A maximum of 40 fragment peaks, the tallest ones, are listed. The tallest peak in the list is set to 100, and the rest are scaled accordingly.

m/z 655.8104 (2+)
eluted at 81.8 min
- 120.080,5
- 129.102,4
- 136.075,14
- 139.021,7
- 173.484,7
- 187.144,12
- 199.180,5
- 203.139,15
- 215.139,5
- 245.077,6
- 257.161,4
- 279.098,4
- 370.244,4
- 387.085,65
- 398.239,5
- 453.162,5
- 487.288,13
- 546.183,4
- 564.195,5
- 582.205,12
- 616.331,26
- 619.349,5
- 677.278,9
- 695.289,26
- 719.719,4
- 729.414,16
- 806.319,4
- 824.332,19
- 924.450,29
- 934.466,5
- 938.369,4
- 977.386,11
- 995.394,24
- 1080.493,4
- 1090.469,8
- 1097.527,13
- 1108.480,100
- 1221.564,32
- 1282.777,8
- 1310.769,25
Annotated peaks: y2 at 203.139; y6 at 487.288; y7 at 616.331; y8 at 729.414; b4 at 453.162; b5 at 582.205; b6 at 695.289; b7 at 824.332; b9 at 938.369; b10 at 995.394; b11 at 1108.480; b12 at 1221.564; b5-H2O at 564.195; b6-H2O at 677.278; b7-H2O at 806.319; b10-H2O at 977.386; b11-H2O at 1090.469; DE internal at 245.077; YD internal at 279.098; Y immonium at 136.075
Assignment: SSYDEIEGGGLLA - 0.99
Mods: none; Formula: C56H87N13O23; Theoretical neutral mass: 1309.6038 Da; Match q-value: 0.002; Source protein: Protein transport protein Sec24A (SEC24A, O95486); Measured neutral mass: 1309.606 Da

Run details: Sample origin: Homo sapiens. Experimental condition: run type: fraction series; strain: SK-N-MC expressing HLA-A*02:01; material: cells; health: Ewing sarcoma; treatment: untreated; extract: HLA class I peptides (bb7.2 immunoprecipitation); fraction: 2. No enzymatic digestion preceded the measurement of these peptides. The peptides were measured on Orbitrap Fusion.